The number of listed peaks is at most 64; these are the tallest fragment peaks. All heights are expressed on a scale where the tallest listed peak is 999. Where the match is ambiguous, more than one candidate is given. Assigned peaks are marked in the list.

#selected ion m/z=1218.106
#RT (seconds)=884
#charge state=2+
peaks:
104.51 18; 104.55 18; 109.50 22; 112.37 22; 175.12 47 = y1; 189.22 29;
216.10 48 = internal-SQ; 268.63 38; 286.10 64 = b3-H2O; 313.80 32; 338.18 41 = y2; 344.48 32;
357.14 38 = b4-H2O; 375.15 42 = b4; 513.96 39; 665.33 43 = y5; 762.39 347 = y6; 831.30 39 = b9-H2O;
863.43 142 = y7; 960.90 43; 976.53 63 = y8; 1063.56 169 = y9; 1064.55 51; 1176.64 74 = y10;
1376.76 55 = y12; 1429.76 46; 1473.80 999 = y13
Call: SSEASQSDGLPSLLSLTPAQQYR, 99%
PTMs: none
Intensity explained: 85%
Stretches of unproven order: S1-A4, S5-L10, S12-L13, A19-Q21

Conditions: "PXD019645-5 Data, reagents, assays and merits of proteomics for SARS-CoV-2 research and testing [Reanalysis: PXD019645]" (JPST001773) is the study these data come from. Deep-scale proteomes of cell line models used in SARS-CoV-2 research (Calu-3, Caco-2, ACE2-transfected A549, Vero E6) and proteome changes upon viral infection of Vero E6 cells, reanalysed here. Cell lysate digested and fractionated offline (about 48 fractions); fractions analysed by LC-MS/MS on an Orbitrap Fusion Lumos, processed with MaxQuant. Peptides were produced with trypsin as the protease. Run on Orbitrap Fusion Lumos.